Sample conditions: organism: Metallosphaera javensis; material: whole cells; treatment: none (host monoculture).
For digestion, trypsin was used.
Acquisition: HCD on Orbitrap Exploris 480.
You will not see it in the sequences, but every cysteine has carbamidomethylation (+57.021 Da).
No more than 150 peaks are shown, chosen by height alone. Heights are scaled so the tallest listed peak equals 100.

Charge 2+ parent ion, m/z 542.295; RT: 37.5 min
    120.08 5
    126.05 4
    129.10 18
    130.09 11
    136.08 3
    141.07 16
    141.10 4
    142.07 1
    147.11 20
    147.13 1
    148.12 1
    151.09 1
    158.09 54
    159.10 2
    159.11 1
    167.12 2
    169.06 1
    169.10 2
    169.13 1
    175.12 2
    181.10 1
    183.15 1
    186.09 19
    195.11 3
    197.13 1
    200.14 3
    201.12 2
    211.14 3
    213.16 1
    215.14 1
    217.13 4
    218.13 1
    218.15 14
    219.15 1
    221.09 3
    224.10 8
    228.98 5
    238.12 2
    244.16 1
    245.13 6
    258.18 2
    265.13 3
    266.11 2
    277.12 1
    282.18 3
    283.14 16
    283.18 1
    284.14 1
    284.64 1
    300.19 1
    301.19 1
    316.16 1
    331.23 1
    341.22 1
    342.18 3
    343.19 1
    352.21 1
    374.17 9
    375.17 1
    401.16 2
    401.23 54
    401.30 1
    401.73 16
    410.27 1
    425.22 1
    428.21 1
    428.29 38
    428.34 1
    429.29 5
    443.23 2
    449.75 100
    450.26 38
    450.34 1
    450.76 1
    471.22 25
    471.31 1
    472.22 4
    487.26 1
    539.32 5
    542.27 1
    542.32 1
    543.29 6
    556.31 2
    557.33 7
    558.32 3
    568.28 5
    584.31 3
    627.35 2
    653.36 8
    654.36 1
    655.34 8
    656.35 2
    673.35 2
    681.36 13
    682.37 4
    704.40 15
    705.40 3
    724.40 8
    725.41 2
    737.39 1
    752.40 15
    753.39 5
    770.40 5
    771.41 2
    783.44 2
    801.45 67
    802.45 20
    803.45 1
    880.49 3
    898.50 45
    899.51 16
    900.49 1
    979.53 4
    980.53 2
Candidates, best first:
1) NAPPFEPLAK: almost certain, 99%
Theoretical neutral mass: 1082.5760 Da; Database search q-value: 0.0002; Precursor neutral mass: 1082.575 Da; Order taken from the database: N1-A2
Explained peaks:
  120.08 imm(F)
  129.10 y(1)-H2O
  130.09 y(1)-NH3
  141.10 internal-AP-CO
  147.11 y(1)
  148.12 y(1) iso1
  158.09 a(2)
  159.10 a(2) iso1
  167.12 internal-PP-CO
  169.06 b(2)-NH3
  169.10 internal-AP
  183.15 internal-PL-CO
  186.09 b(2)
  195.11 internal-PP
  200.14 y(2)-H2O
  201.12 y(2)-NH3
  211.14 internal-PL
  217.13 internal-PF-CO
  218.15 y(2)
  219.15 y(2) iso1
  245.13 internal-PF
  265.13 b(3)-H2O
  266.11 b(3)-NH3
  277.12 internal-FE
  282.18 internal-PLA
  283.14 b(3)
  284.14 b(3) iso1
  331.23 y(3)
  342.18 internal-PPF
  343.19 internal-PPF iso1
  374.17 internal-PFE
  375.17 internal-PFE iso1
  401.23 y(7)^2+
  401.73 y(7)^2+ iso1
  410.27 y(4)-H2O
  428.29 y(4)
  429.29 y(4) iso1
  449.75 y(8)^2+
  450.26 y(8)^2+ iso1
  450.76 y(8)^2+ iso2
  471.22 internal-PPFE
  472.22 internal-PPFE iso1
  539.32 y(5)-H2O
  557.33 y(5)
  568.28 internal-PPFEP
  584.31 internal-PFEPL
  655.34 internal-PFEPLA
  656.35 internal-PFEPLA iso1
  681.36 internal-PPFEPL
  682.37 internal-PPFEPL iso1
  704.40 y(6)
  705.40 y(6) iso1
  783.44 y(7)-H2O
  801.45 y(7)
  802.45 y(7) iso1
  880.49 y(8)-H2O
  898.50 y(8)
  899.51 y(8) iso1